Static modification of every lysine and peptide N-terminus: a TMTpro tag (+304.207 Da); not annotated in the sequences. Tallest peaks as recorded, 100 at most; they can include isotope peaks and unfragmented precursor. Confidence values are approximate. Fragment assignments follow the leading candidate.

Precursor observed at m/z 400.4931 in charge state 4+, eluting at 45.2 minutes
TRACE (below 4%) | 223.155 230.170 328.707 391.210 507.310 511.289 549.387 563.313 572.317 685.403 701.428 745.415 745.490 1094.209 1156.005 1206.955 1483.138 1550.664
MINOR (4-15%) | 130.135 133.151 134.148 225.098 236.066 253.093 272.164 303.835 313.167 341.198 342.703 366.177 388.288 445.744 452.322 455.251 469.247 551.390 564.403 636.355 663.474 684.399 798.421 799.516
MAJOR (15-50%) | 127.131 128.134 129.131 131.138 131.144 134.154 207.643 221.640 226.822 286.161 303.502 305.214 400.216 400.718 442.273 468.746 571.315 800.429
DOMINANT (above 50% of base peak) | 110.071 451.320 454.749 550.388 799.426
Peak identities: 451.320 y1; 550.388 y2; 663.474 y3; 442.273 b1; 221.640 b1^2; 571.315 b2; 286.161 b2^2; 684.399 b3; 342.703 b3^2; 799.426 b4; 468.746 b5^2; 391.210 b4-18^2; 225.098 internal DH-28; 253.093 internal DH; 366.177 internal IDH; 110.071 immonium H; 305.214 intact tag; 127.131 tag reporter; 128.134 tag reporter; 129.131 tag reporter; 130.135 tag reporter; 131.138 tag reporter; 131.144 tag reporter; 133.151 tag reporter; 134.148 tag reporter; 134.154 tag reporter; 452.322 y1 iso1; 469.247 b5^2 iso1; 551.390 y2 iso1; 572.317 b2 iso1; 685.403 b3 iso1; 800.429 b4 iso1
Best hit: HEIDHIVK, 99%
Chemical formula: C60[13C]14H121N15[15N]4O19; Intensity explained: 68%; Cleavages seen: 7 of 7; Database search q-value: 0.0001; Organism: Bdellovibrio bacteriovorus; Residues whose order the peaks leave open: none

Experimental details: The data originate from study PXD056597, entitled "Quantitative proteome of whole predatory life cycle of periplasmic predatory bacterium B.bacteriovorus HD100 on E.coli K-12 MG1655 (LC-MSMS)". The sample analysed here came from Bdellovibrio bacteriovorus HD100. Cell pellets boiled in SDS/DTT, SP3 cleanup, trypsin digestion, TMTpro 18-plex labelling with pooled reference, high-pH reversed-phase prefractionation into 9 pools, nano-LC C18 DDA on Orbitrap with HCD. Conditions of this sample: strain: HD100 and K-12 MG1655; material: cell pellet; genotype: wild type; medium: Ca/HEPES buffer. The sample was digested using trypsin. For these measurements the instrument was Orbitrap Fusion Lumos.